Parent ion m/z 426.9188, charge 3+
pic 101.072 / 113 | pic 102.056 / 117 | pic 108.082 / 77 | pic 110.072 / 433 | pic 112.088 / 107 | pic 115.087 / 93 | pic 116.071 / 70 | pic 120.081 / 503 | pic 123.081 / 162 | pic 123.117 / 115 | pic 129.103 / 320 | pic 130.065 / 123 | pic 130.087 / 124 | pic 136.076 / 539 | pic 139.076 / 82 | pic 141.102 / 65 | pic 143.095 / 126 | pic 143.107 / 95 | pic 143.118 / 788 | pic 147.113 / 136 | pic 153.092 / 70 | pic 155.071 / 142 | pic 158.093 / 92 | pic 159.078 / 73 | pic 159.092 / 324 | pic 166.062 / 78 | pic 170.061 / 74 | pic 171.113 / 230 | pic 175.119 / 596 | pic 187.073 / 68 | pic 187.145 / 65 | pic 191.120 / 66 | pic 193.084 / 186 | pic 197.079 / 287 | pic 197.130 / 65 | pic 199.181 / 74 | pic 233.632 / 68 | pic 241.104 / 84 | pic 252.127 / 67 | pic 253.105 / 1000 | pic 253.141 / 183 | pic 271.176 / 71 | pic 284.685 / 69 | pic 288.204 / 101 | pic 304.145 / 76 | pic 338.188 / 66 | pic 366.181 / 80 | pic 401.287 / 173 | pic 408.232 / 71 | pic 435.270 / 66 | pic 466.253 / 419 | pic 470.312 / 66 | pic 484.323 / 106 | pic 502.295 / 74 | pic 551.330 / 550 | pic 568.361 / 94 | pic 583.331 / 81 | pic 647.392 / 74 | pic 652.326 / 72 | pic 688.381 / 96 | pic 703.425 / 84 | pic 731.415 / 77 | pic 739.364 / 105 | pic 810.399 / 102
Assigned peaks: 175.12 = y1; 288.20 = y2; 401.29 = y3; 583.33 = y10++; 171.11 = b2; 568.36 = b6; 284.69 = b6++; 731.42 = b7; 158.09 = y1-NH3; 271.18 = y2-NH3; 484.32 = y4-CH4SO; 647.39 = y5-CH4SO; 551.33 = b6-NH3; 143.12 = a2; 703.43 = a7; 112.09 = immonium R-NH3; 136.08 = immonium Y
Top hit: LGVRAAYM[+15.9949]LIR (confident)
PTMs: oxidation on M8
Molecular formula: C57H99N17O14S
Theoretical neutral mass: 1277.7278 Da
Mass error: +5.3 ppm
Bond coverage: 7 of 10
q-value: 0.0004
Protein match: Alginate export domain-containing protein (NITMOv2_4425, A0A0K2GIM6)
Species: Nitrospira moscoviensis
Precursor neutral mass: 1277.735 Da
Order taken from the database: V3-A6

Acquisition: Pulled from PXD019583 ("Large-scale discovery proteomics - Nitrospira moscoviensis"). Species: Nitrospira moscoviensis. Sample details: strain: M-1; genome: NZ_CP011801.1; material: cells; medium: NOB mineral salts medium with nitrite; setting: membrane bioreactor, steady state; extract: membrane protein fraction (DDM solubilised). Protease used: trypsin. Measured on Q Exactive.